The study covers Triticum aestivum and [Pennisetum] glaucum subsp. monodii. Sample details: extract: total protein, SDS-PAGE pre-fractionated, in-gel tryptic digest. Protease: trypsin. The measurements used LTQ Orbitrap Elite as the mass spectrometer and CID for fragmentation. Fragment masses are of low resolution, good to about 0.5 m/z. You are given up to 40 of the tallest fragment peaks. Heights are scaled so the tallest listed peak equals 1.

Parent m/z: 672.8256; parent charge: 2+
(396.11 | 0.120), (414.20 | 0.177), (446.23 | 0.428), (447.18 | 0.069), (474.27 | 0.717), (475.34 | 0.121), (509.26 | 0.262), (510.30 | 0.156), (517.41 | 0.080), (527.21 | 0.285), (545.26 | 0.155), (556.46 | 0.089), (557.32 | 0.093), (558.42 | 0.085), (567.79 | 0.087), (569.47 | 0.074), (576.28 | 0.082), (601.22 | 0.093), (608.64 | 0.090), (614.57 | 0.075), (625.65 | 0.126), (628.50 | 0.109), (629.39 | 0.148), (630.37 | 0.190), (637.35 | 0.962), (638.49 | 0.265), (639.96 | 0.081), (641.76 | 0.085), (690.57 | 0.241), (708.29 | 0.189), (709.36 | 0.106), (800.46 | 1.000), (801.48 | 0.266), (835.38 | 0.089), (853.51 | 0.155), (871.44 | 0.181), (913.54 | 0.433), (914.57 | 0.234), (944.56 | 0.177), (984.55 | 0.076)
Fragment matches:
474.27: y4
637.35: y5 +Y
800.46: y6 +Y
913.54: y7 +L
984.55: y8 +A
629.39: y11^2 +TDG
545.26: b6
708.29: b7 +Y
871.44: b8 +Y
414.20: b5-H2O
527.21: b6-H2O
517.41: a6
475.34: y4 M+1
638.49: y5 M+1
709.36: b7 M+1
801.48: y6 M+1
914.57: y7 M+1
Peptide call: STDGALYYPTTR
Posterior probability: 99%
Mods: none
Explained intensity: 64%
Bond coverage: 6 of 11
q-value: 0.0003
Residues whose order the peaks leave open: T2-G4, P9-R12